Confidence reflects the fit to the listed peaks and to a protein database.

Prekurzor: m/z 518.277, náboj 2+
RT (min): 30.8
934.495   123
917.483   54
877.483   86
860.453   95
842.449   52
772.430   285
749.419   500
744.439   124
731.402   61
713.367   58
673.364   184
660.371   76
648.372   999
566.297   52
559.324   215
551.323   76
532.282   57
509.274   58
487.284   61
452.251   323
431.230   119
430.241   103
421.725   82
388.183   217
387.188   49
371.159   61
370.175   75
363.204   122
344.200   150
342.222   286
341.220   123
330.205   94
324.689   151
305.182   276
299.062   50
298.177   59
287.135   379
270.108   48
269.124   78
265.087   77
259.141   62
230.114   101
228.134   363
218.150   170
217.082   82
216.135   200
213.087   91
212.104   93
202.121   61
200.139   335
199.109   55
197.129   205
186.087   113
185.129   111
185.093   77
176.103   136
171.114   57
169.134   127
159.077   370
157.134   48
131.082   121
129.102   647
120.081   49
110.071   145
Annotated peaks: y2 at 218.15 | y3 at 305.18 | y4 at 452.25 | y5 at 551.32 | y6 at 648.37 | y6^2+ at 324.69 | y7 at 749.42 | y8 at 877.48 | y9 at 934.50 | b2 at 159.08 | b3 at 287.14 | b4 at 388.18 | y2-18 at 200.14 | y7-18 at 731.40 | y8-17 at 860.45 | y8-18^2+ at 430.24 | b3-18 at 269.12 | b3-17 at 270.11 | b4-18 at 370.18 | b4-17 at 371.16 | b6-18 at 566.30 | b7-18 at 713.37 | a2 at 131.08 | a3 at 259.14 | precursor-18^2+ at 509.27 | internal PV-28 at 169.13 | internal TP-28 at 171.11 | internal GQ at 186.09 | internal PV at 197.13 | internal TP at 199.11 | internal QT-28 at 202.12 | internal QT-18 at 212.10 | internal SK at 216.14 | internal QT at 230.11 | internal TPV at 298.18 | internal PVF at 344.20 | internal FSK at 363.20 | internal PVFS at 431.23 | internal PVFSK at 559.32 | imm. F at 120.08
Ranking:
1) TGQTPVFSKA, 0.99
Molecular formula: C46H74N12O15
Monoisotopic mass: 1034.5397 Da
Share of listed intensity explained: 66%
Bonds covered: 8 of 9
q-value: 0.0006
Species: Homo sapiens
Stretches of unproven order: K9-A10

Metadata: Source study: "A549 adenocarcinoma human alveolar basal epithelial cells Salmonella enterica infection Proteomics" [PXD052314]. The study's record names Escherichia coli and Homo sapiens. Sample details: strain: A549; material: cells. Protease: none. Run on Orbitrap Exploris 480, fragmented with HCD.